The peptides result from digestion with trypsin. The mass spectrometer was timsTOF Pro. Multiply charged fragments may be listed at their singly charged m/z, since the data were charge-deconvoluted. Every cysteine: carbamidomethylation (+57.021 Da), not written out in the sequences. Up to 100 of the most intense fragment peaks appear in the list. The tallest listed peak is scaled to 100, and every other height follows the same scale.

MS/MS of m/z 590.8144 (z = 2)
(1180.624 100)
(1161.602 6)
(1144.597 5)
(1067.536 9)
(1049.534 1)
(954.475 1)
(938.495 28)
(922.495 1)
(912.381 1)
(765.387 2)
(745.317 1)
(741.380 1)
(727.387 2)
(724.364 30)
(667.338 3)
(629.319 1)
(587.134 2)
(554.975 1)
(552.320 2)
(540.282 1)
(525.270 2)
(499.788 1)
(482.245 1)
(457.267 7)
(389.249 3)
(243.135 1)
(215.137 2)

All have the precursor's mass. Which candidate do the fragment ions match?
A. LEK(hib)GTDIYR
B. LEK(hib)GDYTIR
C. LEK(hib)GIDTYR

Pick B, LEK(hib)GDYTIR. For the b and y ions, the match counts are 6 for A, 9 for B and 6 for C.

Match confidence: fairly confident
Identified fragments:
  389.25 y3 +TIR
  552.32 y4 +Y
  667.34 y5 +D
  724.36 y6 +G
  938.50 y7 +K(hib)
  1067.54 y8 +E
  243.14 b2 +LE
  457.27 b3 +K(hib)
  629.32 b5 +GD
  1049.53 y8-H2O
  525.27 y8-H2O^2+
  215.14 a2
  1180.62 precursor